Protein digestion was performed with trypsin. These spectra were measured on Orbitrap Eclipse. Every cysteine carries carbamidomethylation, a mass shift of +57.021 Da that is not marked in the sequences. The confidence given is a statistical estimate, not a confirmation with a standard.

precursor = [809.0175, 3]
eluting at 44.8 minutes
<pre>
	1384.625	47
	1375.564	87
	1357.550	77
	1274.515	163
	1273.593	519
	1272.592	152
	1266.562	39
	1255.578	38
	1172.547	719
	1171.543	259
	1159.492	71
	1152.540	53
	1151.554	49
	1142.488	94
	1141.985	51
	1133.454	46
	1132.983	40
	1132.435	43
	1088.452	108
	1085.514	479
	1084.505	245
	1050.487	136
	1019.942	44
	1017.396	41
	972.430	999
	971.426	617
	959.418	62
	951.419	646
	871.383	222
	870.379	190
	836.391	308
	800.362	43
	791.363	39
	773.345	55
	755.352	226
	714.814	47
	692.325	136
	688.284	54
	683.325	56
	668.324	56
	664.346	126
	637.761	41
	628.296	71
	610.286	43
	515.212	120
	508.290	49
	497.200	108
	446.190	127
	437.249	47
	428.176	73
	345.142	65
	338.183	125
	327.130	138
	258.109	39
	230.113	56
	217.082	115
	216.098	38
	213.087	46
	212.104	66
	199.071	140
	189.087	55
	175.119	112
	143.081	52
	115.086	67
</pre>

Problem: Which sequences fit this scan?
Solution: AADEETRGEEADTVDGDNFVER
ID confidence: 99%

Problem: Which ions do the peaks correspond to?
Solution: y8 = 951.42, y7 = 836.39, b12 = 1274.52, y9 = 1050.49, y5 = 664.35, y1 = 175.12, b10 = 1088.45, y20++ isotope = 1142.49, b13 = 1375.56, b13-H2O = 1357.55, b11 = 1159.49, a2 = 115.09, b9 = 959.42, a3 = 230.11, b7 = 773.35, b13++ = 688.28, b2 = 143.08, y20++ = 1141.99, b12++ = 637.76, y20-H2O++ = 1132.98, y11 = 1266.56, b3 = 258.11

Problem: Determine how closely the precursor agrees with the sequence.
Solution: The mass error is -0.3 ppm, as the calculated m/z is 809.0177.

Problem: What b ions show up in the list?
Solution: b2, b3, b7, b9, b10, b11, b12 and b13.